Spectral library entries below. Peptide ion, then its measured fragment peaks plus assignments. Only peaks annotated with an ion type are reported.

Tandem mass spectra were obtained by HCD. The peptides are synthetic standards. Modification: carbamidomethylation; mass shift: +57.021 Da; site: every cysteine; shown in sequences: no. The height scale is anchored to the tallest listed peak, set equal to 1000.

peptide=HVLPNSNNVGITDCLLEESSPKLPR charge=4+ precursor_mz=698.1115
<pre>
"110.0714","581" <imm. H>
"133.0432","231" <imm. C(cam)>
"143.1181","311" <int. GI-28>
"171.1127","212" <int. GI>
"175.1191","342" <y_1>
"183.1493","224" <int. LP-28>
"186.1237","811" <int. NV-28>
"209.1400","335" <a_2>
"211.1442","214" <int. LP>
"214.1187","339" <int. NV>
"237.1355","424" <b_2>
"272.1718","799" <y_2>
"332.2077","888" <b_3-18>
"350.2185","870" <b_3>
"377.1118","250" <int. TDC>
"385.2555","203" <y_3>
"430.2072","270" <b_8-17^2>
"438.7195","345" <b_8^2>
"527.2188","205" <int. PNSNN>
"561.3165","362" <b_5>
"610.4041","583" <y_5>
"762.3910","285" <b_7>
"784.4677","611" <y_7>
"822.9164","225" <y_14^2>
"823.4116","267" <y_14^2 M+1>
"876.4338","656" <b_8>
"907.9681","268" <y_16^2>
"913.5092","666" <y_8>
"1042.5531","1000" <y_9>
"1155.6377","777" <y_10>
"1268.7194","205" <y_11>
</pre>
Confidence: very high

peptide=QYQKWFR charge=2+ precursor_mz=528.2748
<pre>
"101.0710","113" <a_1>
"112.0872","49" <imm. R-17>
"120.0807","56" <imm. F>
"136.0758","273" <imm. Y>
"158.0926","61" <y_1-17>
"175.1189","493" <y_1>
"264.1341","275" <a_2>
"274.1183","335" <b_2-18>
"275.0997","135" <b_2-17>
"292.1287","137" <b_2>
"305.1604","104" <y_2-17>
"318.6850","48" <y_4^2>
"322.1869","455" <y_2>
"374.2024","134" <y_5-17^2>
"402.1770","94" <b_3-18>
"403.1599","102" <b_3-17>
"443.2393","54" <int. QKW>
"464.2441","51" <y_6^2>
"491.2387","85" <y_3-17>
"508.2664","1000" <y_3>
"519.2693","752" <p-18^2>
"619.3385","77" <y_4-17>
"636.3613","789" <y_4>
"747.3957","239" <y_5-17>
"764.4201","828" <y_5>
"927.4832","155" <y_6>
</pre>
Confidence: very high

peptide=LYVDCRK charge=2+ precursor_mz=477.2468
<pre>
"129.1022","564" <y_1-18>
"130.0855","145" <y_1-17>
"136.0757","342" <imm. Y>
"147.1128","341" <y_1>
"249.1596","662" <a_2>
"277.1549","427" <b_2>
"339.1741","212" <y_5^2>
"420.7031","460" <y_6^2>
"463.2431","330" <y_3>
"468.2435","206" <p-18^2>
"578.2707","279" <y_4>
"677.3375","1000" <y_5>
"840.4117","210" <y_6>
</pre>
Confidence: very high